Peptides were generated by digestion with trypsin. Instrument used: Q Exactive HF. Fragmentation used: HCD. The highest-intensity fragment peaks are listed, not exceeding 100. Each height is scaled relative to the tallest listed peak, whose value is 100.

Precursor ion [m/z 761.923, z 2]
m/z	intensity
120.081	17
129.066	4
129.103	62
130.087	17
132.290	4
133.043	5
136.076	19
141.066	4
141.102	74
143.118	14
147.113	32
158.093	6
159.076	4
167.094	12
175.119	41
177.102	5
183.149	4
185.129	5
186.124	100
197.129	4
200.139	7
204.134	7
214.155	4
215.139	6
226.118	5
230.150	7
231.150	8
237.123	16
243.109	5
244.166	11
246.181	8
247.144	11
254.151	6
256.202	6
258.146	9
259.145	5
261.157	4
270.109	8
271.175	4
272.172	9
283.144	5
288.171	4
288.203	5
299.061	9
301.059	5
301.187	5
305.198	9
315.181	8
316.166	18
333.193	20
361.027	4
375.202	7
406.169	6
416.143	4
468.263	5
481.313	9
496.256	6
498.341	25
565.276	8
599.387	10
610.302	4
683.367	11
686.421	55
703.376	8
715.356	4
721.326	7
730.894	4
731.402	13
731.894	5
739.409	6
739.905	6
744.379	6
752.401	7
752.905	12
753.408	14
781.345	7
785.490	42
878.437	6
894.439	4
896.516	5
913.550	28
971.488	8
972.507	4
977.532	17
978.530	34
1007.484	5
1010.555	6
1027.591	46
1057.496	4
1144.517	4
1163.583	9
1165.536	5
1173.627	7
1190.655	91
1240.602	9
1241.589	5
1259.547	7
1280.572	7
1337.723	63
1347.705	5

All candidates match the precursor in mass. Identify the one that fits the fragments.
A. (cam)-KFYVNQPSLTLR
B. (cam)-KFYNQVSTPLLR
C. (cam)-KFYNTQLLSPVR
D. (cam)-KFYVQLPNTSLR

B fits best. Matching the b and y ions to the spectrum gives 9 for A, 14 for B, 9 for C and 8 for D.

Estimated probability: 85%
Labelled peaks: 175.12 y1; 288.20 y2; 498.34 y4; 599.39 y5; 686.42 y6; 785.49 y7; 913.55 y8; 1027.59 y9; 1190.66 y10; 1337.72 y11; 186.12 b1; 333.19 b2; 496.26 b3; 610.30 b4; 158.09 y1-NH3; 271.18 y2-NH3; 481.31 y4-NH3; 896.52 y8-NH3; 1010.56 y9-NH3; 1173.63 y10-NH3; 315.18 b2-H2O; 316.17 b2-NH3; 721.33 b5-NH3; 305.20 a2; 468.26 a3; 753.41 precursor-NH3^2; 243.11 int NQ; 120.08 imm. F; 136.08 imm. Y